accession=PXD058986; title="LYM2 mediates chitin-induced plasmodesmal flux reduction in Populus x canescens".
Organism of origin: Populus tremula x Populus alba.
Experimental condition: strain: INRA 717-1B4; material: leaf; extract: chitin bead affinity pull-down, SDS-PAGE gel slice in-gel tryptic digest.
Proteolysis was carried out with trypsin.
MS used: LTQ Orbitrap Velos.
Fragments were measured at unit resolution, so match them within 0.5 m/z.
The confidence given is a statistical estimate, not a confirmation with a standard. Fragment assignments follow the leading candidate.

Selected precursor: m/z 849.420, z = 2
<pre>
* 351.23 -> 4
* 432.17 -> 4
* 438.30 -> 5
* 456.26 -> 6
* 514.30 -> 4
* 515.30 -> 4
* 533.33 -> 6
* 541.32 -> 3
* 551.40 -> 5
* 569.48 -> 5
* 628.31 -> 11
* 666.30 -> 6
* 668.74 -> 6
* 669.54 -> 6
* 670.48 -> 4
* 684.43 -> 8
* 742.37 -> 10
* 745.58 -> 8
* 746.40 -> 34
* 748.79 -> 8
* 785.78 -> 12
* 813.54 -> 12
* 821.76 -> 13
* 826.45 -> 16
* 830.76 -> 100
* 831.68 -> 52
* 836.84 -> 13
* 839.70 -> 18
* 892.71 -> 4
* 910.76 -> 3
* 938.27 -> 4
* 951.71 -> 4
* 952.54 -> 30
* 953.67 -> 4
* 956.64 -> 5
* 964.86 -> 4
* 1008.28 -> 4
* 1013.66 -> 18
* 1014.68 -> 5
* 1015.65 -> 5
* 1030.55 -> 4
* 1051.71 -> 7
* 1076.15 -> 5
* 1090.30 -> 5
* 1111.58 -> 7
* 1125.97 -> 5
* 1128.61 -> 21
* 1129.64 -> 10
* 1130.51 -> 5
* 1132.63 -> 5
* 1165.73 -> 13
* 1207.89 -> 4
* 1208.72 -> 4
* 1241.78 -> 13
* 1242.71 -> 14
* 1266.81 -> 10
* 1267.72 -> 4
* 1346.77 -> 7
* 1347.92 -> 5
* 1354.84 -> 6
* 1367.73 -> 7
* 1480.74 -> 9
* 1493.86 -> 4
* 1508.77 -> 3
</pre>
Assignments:
y8+ 952.54
y9+ 1051.71
y10+ 1165.73
y11+ 1266.81
y13+ 1508.77
b3+ 432.17
b4+ 533.33
b6+ 746.40
b11+ 1367.73
b12+ 1480.74
y5-H2O+ 541.32
a9+ 1111.58
y8+ isotope 953.67
y11+ isotope 1267.72
Potential peptides:
1. [Acetyl]-M[Oxidation]EITNVTEYEVIAK: 0.99
PTMs: acetylation on the N-terminus and oxidation on M1; Calculated mass: 1696.8230 Da; Intensity explained: 22%; Cleavages seen: 7 of 13; Measured neutral mass: 1696.825 Da